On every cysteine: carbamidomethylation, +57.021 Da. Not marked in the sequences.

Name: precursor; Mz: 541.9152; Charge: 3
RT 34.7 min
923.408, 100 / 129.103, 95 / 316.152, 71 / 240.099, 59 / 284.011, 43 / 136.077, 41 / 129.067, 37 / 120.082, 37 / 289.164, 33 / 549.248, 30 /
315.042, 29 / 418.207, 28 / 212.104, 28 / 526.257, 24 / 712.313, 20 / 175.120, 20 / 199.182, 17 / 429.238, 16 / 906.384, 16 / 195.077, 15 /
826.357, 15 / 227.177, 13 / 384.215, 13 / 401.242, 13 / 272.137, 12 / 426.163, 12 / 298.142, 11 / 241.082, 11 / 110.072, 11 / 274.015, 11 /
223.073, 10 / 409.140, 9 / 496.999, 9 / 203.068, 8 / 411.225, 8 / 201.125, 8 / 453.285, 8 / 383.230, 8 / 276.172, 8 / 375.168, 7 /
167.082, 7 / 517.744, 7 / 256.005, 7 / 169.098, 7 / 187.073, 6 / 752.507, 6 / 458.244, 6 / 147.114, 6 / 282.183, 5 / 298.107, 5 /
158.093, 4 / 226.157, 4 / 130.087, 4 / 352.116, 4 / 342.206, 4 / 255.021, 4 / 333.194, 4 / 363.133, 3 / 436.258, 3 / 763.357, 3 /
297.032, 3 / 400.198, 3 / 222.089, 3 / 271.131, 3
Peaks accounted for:
175.120  y1
289.164  y2
418.207  y3
549.248  y4
712.313  y5
826.357  y6
923.408  y7
526.257  y8²⁺
240.099  b2
426.163  b4
158.093  y1-NH3
272.137  y2-NH3
400.198  y3-H2O
906.384  y7-NH3
517.744  y8-NH3²⁺
222.089  b2-H2O
223.073  b2-NH3
352.116  b3-NH3
409.140  b4-NH3
212.104  a2
187.073  internal EG
226.157  internal KP
276.172  internal FK
333.194  internal GFK
375.168  internal PNY
120.082  imm F
136.077  imm Y
Assignment: [-17.0265]-QQEGFKPNYMENR
Posterior probability: 99%
Modified residues: cyclisation to pyroglutamate on the N-terminus; Calculated monoisotopic mass: 1622.7147 Da; Precursor mass error: +5.6 ppm; Intensity explained: 51%; Bond coverage: 10 of 12; Protein: Paraspeckle component 1 (PSPC1, Q8WXF1); Position in protein: 375-387; Taxon: Homo sapiens; Measured neutral mass: 1622.724 Da

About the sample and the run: organism=Homo sapiens. Protease: trypsin. Note that fragmentation was by HCD.